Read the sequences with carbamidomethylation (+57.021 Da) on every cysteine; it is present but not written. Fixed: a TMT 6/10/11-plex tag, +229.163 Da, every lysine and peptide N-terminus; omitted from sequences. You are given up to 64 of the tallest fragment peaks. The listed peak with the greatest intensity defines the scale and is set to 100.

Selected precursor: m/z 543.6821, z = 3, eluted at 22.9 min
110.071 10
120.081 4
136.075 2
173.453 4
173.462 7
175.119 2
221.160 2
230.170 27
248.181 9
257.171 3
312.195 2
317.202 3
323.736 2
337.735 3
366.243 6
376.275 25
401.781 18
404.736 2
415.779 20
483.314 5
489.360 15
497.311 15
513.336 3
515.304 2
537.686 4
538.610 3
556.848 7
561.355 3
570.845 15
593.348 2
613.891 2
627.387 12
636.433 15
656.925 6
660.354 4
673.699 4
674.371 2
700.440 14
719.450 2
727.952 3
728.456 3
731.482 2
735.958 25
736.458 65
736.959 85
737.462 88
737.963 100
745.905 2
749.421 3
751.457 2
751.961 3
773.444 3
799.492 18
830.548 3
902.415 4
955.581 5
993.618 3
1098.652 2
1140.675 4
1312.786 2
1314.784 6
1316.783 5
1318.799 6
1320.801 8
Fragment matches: 120.081: imm. F | 136.075: imm. Y | 230.170: tag ion | 317.202: b(1) | 337.735: b(2)++ | 366.243: b(3)++ | 376.275: y(1) | 415.779: b(4)++ | 489.360: y(2) | 497.311: b(5)++ | 570.845: b(6)++ | 627.387: b(7)++ | 636.433: y(3) | 656.925: y(7)++ | 731.482: b(3) | 799.492: y(4) | 830.548: b(4) | 955.581: y(6) | 993.618: b(5) | 1140.675: b(6)
Candidate: SKGVYFIK
Conf.: near certain, 99%
Other contenders: none
Modified residues: only the fixed ones | Calculated monoisotopic mass: 1628.0270 Da | Mass error: -1.6 ppm | Matched intensity: 28% | Bonds covered: 7 of 7 | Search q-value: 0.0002 | Residues the ladder does not order: none

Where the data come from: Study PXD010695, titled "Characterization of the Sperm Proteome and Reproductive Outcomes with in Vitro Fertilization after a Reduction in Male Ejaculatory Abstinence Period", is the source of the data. Sample origin: Homo sapiens. The sample: material: sperm from semen; clinical group: normal. Cleaved with trypsin. The peptide ions were fragmented by HCD; the mass spectrometer was Orbitrap Fusion.